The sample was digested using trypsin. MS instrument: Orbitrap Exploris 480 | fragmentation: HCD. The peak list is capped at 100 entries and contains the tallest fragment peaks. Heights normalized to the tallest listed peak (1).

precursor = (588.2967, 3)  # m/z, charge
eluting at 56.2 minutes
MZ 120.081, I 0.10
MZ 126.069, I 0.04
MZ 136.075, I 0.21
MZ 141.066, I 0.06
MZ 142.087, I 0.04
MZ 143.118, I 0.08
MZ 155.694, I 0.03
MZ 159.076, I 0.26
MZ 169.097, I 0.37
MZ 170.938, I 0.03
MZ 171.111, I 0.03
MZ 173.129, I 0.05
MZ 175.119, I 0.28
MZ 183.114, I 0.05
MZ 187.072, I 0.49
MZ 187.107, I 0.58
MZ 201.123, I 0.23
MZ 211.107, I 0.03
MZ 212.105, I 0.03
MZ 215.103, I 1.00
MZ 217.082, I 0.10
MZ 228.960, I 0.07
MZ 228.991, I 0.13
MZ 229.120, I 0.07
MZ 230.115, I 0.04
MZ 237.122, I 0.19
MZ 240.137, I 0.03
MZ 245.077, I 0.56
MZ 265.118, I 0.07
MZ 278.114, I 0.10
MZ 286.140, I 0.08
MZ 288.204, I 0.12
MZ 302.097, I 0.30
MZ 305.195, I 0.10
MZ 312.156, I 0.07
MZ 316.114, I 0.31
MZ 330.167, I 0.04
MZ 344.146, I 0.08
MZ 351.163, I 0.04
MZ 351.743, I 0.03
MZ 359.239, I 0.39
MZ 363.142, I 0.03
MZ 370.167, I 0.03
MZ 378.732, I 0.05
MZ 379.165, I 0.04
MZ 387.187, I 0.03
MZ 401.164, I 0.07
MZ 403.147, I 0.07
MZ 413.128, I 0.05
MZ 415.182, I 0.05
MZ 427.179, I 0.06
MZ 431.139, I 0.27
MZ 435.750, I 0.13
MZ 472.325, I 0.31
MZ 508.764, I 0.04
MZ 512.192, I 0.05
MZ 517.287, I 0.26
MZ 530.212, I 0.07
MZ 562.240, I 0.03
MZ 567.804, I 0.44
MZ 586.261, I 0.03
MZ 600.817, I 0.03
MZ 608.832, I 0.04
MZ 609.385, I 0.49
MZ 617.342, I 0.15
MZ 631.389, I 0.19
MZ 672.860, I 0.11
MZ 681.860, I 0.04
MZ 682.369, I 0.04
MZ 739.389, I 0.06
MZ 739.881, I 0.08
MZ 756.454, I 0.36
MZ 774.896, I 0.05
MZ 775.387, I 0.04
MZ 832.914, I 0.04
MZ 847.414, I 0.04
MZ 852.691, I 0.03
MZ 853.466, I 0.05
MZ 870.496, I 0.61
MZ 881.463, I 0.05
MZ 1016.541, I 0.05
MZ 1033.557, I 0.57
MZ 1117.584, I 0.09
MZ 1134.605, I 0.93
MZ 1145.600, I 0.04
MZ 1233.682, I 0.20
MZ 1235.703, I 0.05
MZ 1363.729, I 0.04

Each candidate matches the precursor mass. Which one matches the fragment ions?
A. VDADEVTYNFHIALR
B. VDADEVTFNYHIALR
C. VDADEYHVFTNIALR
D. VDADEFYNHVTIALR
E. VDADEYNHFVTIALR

A, VDADEVTYNFHIALR.

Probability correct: 90%
Other candidates: VDADEVTYNFHIAIR (10%)
Assignments for the leading candidate: {"215.103": "b2", "1134.605": "y9", "870.496": "y7", "187.107": "a2", "1033.557": "y8", "245.077": "DE internal", "187.072": "DA internal", "609.385": "y5", "567.804": "y9++", "359.239": "y3", "756.454": "y6", "316.114": "ADE internal", "472.325": "y4", "302.097": "DAD internal", "175.119": "y1", "431.139": "DADE internal", "159.076": "DA-CO internal", "517.287": "y8++", "201.123": "VT internal", "136.075": "immonium Y", "1233.682": "y10", "237.122": "TY-CO internal", "617.342": "y10++", "435.750": "y7++", "288.204": "y2", "672.860": "y11-H2O++", "217.082": "DE-CO internal", "278.114": "YN internal", "120.081": "immonium F", "305.195": "y5++", "1117.584": "y9-NH3", "286.140": "b3", "344.146": "DEV internal", "265.118": "TY internal", "530.212": "b5", "401.164": "b4", "312.156": "EVT-H2O internal", "229.120": "EV internal", "853.466": "y7-NH3", "512.192": "b5-H2O", "378.732": "y6++", "415.182": "ADEV internal", "183.114": "VT-H2O internal", "173.129": "VT-CO internal", "774.896": "y13++", "1016.541": "y8-NH3", "379.165": "TYN internal", "681.860": "y11++", "608.832": "y10-NH3++", "508.764": "y8-NH3++", "330.167": "EVT internal", "562.240": "YNFH internal", "211.107": "EV-H2O internal"}